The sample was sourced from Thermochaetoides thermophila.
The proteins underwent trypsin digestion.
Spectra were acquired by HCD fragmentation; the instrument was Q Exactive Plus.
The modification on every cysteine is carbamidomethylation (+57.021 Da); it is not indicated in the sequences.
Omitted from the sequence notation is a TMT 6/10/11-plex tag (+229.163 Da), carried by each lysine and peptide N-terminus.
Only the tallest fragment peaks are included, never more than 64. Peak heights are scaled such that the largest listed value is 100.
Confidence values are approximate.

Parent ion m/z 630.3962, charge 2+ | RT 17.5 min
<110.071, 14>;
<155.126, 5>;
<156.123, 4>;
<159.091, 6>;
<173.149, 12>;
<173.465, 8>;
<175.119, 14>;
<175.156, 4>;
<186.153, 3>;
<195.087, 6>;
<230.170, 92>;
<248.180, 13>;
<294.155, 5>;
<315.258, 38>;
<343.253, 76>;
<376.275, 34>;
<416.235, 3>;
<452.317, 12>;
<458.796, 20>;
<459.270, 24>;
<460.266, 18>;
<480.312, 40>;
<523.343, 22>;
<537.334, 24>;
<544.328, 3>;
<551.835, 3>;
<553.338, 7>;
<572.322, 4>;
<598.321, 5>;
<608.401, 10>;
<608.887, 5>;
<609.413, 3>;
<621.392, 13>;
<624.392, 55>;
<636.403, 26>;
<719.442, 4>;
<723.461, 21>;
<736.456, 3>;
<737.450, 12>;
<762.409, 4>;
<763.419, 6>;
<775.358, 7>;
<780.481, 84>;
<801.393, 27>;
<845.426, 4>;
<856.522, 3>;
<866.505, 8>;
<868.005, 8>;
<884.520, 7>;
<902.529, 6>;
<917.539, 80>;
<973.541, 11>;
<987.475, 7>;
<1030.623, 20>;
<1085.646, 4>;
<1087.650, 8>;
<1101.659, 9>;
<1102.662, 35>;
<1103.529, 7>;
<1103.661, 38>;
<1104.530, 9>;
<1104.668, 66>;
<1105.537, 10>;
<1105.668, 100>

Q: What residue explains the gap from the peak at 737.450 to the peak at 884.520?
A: Measured gap 147.070 versus residue mass 147.068: a match to phenylalanine (F).

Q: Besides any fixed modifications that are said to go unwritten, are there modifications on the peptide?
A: No.

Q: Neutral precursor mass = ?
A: By the relation M = (m/z − 1.00728) × 2, M is 1258.778 Da.

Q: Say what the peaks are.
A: 376.275: y_1 +K, 523.343: y_2 +F, 624.392: y_3 +T, 723.461: y_4 +V, 780.481: y_5 +G, 917.539: y_6 +H, 459.270: y_6++, 343.253: b_1 +L, 480.312: b_2 +H, 537.334: b_3 +G, 636.403: b_4 +V, 737.450: b_5 +T, 884.520: b_6 +F, 719.442: b_5-H2O, 866.505: b_6-H2O, 315.258: a_1, 452.317: a_2, 856.522: a_6, 621.392: precursor-H2O++, 195.087: internal HG, 294.155: internal HGV, 110.071: immonium H, 230.170: whole tag

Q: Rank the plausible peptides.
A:
1. LHGVTFK (very high, 99%)